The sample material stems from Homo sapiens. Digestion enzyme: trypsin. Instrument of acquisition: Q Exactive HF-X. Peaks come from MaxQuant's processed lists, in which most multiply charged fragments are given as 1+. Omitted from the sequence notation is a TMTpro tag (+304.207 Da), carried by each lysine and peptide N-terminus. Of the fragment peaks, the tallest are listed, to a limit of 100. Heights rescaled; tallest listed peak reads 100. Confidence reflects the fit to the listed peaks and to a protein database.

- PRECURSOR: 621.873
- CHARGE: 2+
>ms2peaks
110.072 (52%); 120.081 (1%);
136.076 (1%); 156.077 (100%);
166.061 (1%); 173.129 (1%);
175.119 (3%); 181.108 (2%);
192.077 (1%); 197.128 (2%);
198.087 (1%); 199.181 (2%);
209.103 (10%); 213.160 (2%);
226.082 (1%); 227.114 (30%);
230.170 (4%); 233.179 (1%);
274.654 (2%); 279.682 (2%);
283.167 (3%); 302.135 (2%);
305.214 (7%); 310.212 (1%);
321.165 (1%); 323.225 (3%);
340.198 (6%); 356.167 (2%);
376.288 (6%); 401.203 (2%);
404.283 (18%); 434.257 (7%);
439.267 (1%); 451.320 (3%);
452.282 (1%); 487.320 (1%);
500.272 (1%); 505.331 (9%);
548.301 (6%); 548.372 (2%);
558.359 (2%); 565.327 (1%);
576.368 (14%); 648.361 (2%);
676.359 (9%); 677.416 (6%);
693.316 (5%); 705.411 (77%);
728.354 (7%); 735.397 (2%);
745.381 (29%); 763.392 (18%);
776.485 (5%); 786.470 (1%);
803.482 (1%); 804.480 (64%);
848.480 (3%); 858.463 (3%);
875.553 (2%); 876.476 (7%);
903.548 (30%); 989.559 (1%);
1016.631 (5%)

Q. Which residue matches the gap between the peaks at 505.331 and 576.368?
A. Difference 71.037, in line with alanine (A) (residue mass 71.037).

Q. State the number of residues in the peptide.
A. 9 residues in total.

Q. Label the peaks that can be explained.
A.
H immonium: 110.072
y1: 156.077
y2-H2O: 209.103
internal VL: 213.160
y2: 227.114
internal TAE: 302.135
tag ion: 305.214
y3: 340.198
a1: 376.288
internal TAEV: 401.203
b1: 404.283
y4: 439.267
b2-H2O: 487.320
b2: 505.331
a3: 548.372
b3-H2O: 558.359
b3: 576.368
a4: 677.416
b4: 705.411
a5: 776.485
b5-H2O: 786.470
b5: 804.480
a6: 875.553
b6: 903.548
b7: 1016.631

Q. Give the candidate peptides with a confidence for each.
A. VTAEVVLAH 0.99

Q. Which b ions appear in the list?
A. b1, b2, b3, b4, b5, b6 and b7.

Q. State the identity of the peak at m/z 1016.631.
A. m/z 1016.631 is due to b7, that is, the first 7 residues (VTAEVVL), charge 1+.

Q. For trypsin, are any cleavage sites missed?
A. Count: 0.